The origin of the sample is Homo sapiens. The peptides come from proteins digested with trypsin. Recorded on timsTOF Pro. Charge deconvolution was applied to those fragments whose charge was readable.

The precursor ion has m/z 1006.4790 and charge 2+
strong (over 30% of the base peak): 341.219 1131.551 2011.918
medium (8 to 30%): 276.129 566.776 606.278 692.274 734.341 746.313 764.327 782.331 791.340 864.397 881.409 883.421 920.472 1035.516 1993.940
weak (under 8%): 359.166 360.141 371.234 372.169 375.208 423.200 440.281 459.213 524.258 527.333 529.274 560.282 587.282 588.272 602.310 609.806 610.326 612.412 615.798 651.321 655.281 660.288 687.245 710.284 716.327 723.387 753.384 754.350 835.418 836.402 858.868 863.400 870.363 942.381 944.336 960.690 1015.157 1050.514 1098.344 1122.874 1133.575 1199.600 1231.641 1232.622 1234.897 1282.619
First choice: FQFETEVPDAYNMVPPK - probable
Modifications: none
Formula: C93H134N20O28S
Calculated monoisotopic mass: 2010.9397 Da
Precursor mass error: +1.9 ppm
Matched intensity: 31%
Protein: NEDD8-conjugating enzyme UBE2F (UBE2F, Q969M7)
Residues: 81-97
Taxon: Homo sapiens
Observed mass: 2010.943 Da
Residues whose order the peaks leave open: F1-Q2, E4-E6, P8-M13, P15-K17
Fragment matches:
y10: 1131.55
y3: 341.22
b6: 782.33
b7: 881.41
b6-H2O: 764.33
b2: 276.13
b3: 423.20
y4: 440.28
y11++: 615.80
b7-H2O: 863.40